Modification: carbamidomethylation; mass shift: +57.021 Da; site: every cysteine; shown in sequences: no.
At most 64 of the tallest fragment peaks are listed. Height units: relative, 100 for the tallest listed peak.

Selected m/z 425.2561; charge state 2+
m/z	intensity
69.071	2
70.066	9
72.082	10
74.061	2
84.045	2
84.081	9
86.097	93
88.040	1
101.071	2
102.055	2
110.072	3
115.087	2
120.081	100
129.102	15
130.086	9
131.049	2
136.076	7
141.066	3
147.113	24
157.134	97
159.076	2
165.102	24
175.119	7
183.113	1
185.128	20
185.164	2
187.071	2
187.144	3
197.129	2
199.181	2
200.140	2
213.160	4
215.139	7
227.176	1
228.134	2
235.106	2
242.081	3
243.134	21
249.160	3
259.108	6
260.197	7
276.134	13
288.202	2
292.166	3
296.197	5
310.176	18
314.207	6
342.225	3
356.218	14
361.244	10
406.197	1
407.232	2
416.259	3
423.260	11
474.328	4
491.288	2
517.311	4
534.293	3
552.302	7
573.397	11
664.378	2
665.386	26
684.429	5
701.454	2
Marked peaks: y1 at 147.113 | y2 at 310.176 | y3 at 423.260 | y4 at 552.302 | y5 at 665.386 | b2 at 185.128 | y1-H2O at 129.102 | y1-NH3 at 130.086 | y2-H2O at 292.166 | y4-H2O at 534.293 | a2 at 157.134 | IL-CO internal at 199.181 | LE-CO internal at 215.139 | IL internal at 227.176 | LE internal at 243.134 | ILE internal at 356.218 | ELY internal at 406.197 | imm E-H2O at 84.045 | imm K-NH3 at 84.081 | imm L/I at 86.097 | imm E at 102.055 | imm Y at 136.076
Best match: AILELYK (0.99)
Mods: none; Chemical formula: C41H68N8O11; Calculated mass: 848.5008 Da; Precursor error: -3.7 ppm; Share of listed intensity explained: 58%; Bonds covered: 5 of 6; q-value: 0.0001; Protein match: Uncharacterized protein (Moth_0318, Q2RLN7); Protein positions: 111-117; Neutral mass: 848.498 Da
Likely interfering peptide: FQVITIK (2+, m/z 424.77): y2 at 260.197 | b2 at 276.134 | y3 at 361.244 | y4 at 474.328 | y5 at 573.397 | y6 at 701.454

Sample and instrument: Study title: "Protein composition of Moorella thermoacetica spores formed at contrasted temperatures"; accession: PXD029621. Sample organism: Moorella thermoacetica ATCC 39073. Sample conditions: strain: ATCC 39073; material: spores; treatment: sporulation at 55 °C; medium: meat liver agar; extract: total spore protein extract. Protein cleavage by trypsin. Mass spectrometer: Exactive Plus. Fragmentation method: HCD.